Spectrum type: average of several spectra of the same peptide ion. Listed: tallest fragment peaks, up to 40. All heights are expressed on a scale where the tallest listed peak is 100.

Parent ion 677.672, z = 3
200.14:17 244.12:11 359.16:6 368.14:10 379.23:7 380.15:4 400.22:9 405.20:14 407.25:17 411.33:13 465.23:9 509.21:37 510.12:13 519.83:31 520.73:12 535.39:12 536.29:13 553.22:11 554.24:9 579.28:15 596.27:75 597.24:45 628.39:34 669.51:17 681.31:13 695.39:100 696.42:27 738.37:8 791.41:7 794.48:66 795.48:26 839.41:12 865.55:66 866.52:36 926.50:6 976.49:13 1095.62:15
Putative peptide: QAPQQQQQTQAVVSGYNR
Confidence: probable
Calculated monoisotopic mass: 2029.9930 Da; Cleavages seen: 10 of 17; Residues the ladder does not order: Q1-A2, P3-Q5, Q8-T9, G15-R18
Ion assignments:
y6 695.39
y5 596.27
y7 794.48
y8 865.55
y4 509.21
y8 isotope 866.52
b9^2+ 519.83
y6 isotope 696.42
y7 isotope 795.48
b2 200.14
b4-H2O 407.25
y5-NH3 579.28
b7^2+ 405.20
y4 isotope 510.12
b5-NH3 536.29
y9-NH3 976.49
b6 681.31
b5-H2O 535.39
b5 553.22
b7-H2O 791.41

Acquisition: The sample was sourced from Zea mays. Ions fragmented via HCD. Low-resolution MS/MS; allow 0.5 m/z on fragment masses.